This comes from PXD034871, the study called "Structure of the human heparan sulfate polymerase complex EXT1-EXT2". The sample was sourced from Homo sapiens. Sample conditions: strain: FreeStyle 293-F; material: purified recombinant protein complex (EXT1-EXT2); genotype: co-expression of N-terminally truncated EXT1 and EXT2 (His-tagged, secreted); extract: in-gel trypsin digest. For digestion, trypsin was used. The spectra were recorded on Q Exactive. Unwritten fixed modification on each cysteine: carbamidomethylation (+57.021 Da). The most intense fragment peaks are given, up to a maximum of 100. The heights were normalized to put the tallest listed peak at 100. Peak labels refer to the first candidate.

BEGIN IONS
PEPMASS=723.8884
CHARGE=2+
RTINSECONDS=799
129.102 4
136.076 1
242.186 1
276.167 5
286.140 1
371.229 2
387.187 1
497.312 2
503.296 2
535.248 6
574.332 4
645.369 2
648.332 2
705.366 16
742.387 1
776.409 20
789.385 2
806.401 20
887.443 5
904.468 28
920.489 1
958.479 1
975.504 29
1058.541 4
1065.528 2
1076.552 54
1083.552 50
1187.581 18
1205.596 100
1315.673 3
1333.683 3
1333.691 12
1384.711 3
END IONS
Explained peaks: 242.186 [b2], 371.229 [b3], 503.296 [y4], 574.332 [y5], 705.366 [y6], 776.409 [y7], 887.443 [y8-NH3], 904.468 [y8], 958.479 [y9-NH3], 975.504 [y9], 1058.541 [y10-H2O], 1076.552 [y10], 1187.581 [y11-H2O], 1205.596 [y11], 1315.673 [y12-H2O], 1333.691 [y12]
Interpretation: IKETAQAMAQLSR
Est. probability: 99%
Modified residues: none
Intensity explained: 74%
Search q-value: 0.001
From protein: Exostosin-2 (EXT2, Q93063)
Residues: 167-179
Organism: Homo sapiens
Observed mass: 1445.762 Da
Order not fixed by the main ion series: Q10-R13